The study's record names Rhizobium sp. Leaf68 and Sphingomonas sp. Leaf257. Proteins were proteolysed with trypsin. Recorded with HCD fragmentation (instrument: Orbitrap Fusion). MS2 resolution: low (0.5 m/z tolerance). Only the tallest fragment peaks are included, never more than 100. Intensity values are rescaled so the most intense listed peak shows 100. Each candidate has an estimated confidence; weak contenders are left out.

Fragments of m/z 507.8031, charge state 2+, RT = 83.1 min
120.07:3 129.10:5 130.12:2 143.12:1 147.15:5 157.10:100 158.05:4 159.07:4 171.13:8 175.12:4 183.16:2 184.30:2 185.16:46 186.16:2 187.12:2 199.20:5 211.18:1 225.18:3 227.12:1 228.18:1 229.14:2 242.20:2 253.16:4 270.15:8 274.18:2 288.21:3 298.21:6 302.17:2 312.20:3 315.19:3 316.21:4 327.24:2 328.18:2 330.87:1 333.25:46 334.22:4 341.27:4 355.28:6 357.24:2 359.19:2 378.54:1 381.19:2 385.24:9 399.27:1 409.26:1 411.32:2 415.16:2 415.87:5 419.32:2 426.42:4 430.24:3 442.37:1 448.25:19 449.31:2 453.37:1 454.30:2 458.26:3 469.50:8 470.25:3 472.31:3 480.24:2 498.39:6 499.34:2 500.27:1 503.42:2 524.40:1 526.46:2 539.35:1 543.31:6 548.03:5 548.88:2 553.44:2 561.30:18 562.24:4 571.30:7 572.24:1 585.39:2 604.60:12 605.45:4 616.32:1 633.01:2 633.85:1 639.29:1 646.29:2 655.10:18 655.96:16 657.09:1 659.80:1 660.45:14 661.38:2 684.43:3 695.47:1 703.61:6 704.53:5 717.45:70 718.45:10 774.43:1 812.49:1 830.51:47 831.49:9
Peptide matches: {"AIIGVIDWK": 0.99}
Elemental formula: C49H79N11O12 | Calculated mass: 1013.5910 Da | Backbone bonds with an ion: 8 of 8 | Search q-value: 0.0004 | Neutral mass: 1013.592 Da | Stretches of unproven order: none
Fragment assignments: 147.15 y1 | 333.25 y2 | 448.25 y3 | 561.30 y4 | 660.45 y5 | 717.45 y6 | 830.51 y7 | 472.31 y8²⁺ | 185.16 b2 | 298.21 b3 | 355.28 b4 | 454.30 b5 | 129.10 y1-H2O | 315.19 y2-H2O | 316.21 y2-NH3 | 430.24 y3-H2O | 543.31 y4-H2O | 157.10 a2 | 159.07 Imm-W | 449.31 y3 isotope | 562.24 y4 isotope | 661.38 y5 isotope | 718.45 y6 isotope | 831.49 y7 isotope